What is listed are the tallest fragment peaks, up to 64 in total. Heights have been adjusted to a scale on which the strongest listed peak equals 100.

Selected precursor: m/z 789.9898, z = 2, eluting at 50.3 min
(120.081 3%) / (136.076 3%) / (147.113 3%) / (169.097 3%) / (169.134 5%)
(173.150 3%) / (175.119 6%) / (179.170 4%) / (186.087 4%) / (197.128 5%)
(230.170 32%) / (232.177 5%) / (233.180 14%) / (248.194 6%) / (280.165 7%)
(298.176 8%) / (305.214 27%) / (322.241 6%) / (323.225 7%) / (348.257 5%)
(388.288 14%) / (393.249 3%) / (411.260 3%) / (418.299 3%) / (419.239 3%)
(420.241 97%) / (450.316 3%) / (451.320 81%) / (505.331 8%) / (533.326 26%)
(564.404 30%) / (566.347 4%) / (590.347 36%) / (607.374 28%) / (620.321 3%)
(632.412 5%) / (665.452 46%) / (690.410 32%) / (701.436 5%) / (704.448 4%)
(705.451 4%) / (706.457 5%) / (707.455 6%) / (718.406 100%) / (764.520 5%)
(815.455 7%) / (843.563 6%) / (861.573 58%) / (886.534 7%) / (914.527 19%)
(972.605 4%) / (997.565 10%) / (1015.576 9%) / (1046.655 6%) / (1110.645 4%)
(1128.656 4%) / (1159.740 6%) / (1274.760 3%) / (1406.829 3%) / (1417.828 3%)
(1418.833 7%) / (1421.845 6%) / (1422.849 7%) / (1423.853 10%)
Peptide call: [TMTpro]-DLGQPVTLK[TMTpro], 0.99
Intensity explained: 74%
Bonds covered: 8 of 8
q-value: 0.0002
Taxon: Rattus norvegicus
Observed mass: 1577.965 Da
Order taken from the database: none
Matched peaks: 451.320 y1 | 564.404 y2 | 665.452 y3 | 764.520 y4 | 861.573 y5 | 1046.655 y7 | 1159.740 y8 | 420.241 b1 | 533.326 b2 | 590.347 b3 | 718.406 b4 | 815.455 b5 | 914.527 b6 | 1015.576 b7 | 1128.656 b8 | 843.563 y5-H2O | 972.605 y6-NH3 | 997.565 b7-H2O | 1110.645 b8-H2O | 505.331 a2 | 690.410 a4 | 886.534 a6 | 169.134 PV-CO internal | 186.087 GQ internal | 197.128 PV internal | 280.165 PVT-H2O internal | 298.176 PVT internal | 411.260 PVTL internal | 305.214 cleaved tag

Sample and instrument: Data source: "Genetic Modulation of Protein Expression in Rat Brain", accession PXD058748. Taxonomy: Rattus norvegicus. Recorded for this sample: material: whole brain. Proteins were digested with trypsin. For these measurements the instrument was Orbitrap Fusion and fragmentation was done by HCD.